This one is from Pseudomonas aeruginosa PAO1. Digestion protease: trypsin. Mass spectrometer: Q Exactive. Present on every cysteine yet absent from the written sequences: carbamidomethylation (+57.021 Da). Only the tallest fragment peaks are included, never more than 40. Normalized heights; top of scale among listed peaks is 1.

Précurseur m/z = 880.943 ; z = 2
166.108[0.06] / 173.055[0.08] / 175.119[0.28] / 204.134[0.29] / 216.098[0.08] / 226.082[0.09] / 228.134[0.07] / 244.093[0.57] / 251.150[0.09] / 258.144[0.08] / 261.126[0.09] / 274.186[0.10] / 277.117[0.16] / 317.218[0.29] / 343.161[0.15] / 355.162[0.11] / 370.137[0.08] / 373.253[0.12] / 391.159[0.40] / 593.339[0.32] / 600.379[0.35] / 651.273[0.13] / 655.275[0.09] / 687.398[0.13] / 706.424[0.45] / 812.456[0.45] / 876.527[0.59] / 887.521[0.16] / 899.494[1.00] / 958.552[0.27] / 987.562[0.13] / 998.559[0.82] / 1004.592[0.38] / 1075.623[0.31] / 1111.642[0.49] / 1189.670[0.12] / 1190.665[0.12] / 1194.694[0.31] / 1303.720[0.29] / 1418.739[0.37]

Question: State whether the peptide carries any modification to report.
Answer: No, none to report.

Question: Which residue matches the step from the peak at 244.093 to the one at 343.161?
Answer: The peaks are 99.068 apart, matching valine (V) with residue mass 99.068.

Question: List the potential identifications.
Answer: NEVDNNAQGILGYVVR
Reliability: 90%

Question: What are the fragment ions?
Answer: y1 175.119; a2 216.098; b2-H2O 226.082; b2 244.093; y2 274.186; b3 343.161; y3 373.253; y5 593.339; y6 706.424; y8 876.527; y9-NH3 987.562; y9 1004.592; y10 1075.623; y11 1189.670; y11 iso1 1190.665; y12 1303.720; y13 1418.739
Another precursor seems to contribute: FENLM(ox)IVSPDIGGVVR (2+, m/z 881.46): b2 277.117; b3 391.159; y6 600.379; y9 899.494; y10 998.559; y11 1111.642